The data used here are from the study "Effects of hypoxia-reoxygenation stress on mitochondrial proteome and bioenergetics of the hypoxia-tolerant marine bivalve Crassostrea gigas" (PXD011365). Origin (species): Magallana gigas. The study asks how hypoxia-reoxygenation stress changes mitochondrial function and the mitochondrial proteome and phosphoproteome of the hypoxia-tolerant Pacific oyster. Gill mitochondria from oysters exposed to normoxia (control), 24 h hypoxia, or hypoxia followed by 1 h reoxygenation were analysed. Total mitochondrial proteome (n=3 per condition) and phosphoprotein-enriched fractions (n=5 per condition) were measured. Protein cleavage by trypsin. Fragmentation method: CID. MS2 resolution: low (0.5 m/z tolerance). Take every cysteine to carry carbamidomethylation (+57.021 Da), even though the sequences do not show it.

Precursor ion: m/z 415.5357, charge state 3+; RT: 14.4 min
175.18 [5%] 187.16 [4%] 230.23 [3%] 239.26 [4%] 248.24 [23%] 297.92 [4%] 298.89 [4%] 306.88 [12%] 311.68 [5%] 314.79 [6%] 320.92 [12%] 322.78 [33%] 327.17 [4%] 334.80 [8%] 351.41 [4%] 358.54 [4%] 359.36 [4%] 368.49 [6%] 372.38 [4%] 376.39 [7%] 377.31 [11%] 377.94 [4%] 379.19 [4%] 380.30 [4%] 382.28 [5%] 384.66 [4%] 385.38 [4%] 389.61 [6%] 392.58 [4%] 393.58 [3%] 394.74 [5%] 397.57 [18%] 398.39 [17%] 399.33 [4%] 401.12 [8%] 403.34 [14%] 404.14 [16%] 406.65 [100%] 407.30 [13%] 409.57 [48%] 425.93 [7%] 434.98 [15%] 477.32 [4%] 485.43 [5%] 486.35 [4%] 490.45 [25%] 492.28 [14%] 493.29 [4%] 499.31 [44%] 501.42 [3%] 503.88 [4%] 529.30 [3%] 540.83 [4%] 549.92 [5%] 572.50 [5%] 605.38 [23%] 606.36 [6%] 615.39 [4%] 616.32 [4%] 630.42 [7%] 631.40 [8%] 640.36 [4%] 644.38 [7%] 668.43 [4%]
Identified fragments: 248.24 -> y2; 377.31 -> y3; 492.28 -> y4; 605.38 -> y5; 477.32 -> b4; 640.36 -> b5; 320.92 -> b5^2+; 434.98 -> b7^2+; 499.31 -> b8^2+; 490.45 -> b8-H2O^2+; 409.57 -> p-H2O^3+; 493.29 -> y4 13C; 606.36 -> y5 13C
Top candidate: THHTYLDETK
Probability correct: 99%
Precursor mass error: +1.6 ppm
Backbone bonds with an ion: 5 of 9
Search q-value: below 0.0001
Protein's organism: Magallana gigas